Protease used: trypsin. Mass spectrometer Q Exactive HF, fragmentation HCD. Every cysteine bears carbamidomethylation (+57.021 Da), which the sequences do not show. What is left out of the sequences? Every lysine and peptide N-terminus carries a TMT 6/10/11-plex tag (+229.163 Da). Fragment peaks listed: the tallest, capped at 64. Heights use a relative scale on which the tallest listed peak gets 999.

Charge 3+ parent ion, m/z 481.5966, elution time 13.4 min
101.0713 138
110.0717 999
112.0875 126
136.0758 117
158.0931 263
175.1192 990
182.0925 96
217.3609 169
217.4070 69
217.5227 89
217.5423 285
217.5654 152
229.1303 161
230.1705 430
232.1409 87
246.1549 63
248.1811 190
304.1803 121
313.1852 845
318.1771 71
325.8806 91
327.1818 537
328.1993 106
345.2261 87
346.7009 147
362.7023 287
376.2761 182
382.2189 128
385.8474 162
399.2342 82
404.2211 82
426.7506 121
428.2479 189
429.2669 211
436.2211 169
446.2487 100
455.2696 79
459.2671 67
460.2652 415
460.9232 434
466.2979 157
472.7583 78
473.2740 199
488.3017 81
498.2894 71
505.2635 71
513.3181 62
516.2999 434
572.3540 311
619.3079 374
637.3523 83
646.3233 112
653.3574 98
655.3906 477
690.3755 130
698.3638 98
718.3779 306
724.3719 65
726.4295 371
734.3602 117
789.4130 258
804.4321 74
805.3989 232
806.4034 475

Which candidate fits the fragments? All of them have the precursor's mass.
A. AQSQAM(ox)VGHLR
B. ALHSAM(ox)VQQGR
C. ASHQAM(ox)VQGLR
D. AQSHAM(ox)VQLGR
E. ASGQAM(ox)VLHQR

D.

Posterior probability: 0.99
Fragment annotation: 175.1192 y1 | 232.1409 y2 | 345.2261 y3 | 572.3540 y5 | 429.2669 b2 | 516.2999 b3 | 653.3574 b4 | 327.1818 b4 2+ | 362.7023 b5 2+ | 436.2211 b6 2+ | 158.0931 y1-NH3 | 328.1993 y3-NH3 | 655.3906 y6-CH4SO | 726.4295 y7-CH4SO | 498.2894 b3-H2O | 318.1771 b4-H2O 2+ | 488.3017 a3 | 460.2652 parent-CH4SO 3+ | 101.0713 immonium Q | 110.0717 immonium H | 112.0875 immonium R-NH3 | 230.1705 cleaved tag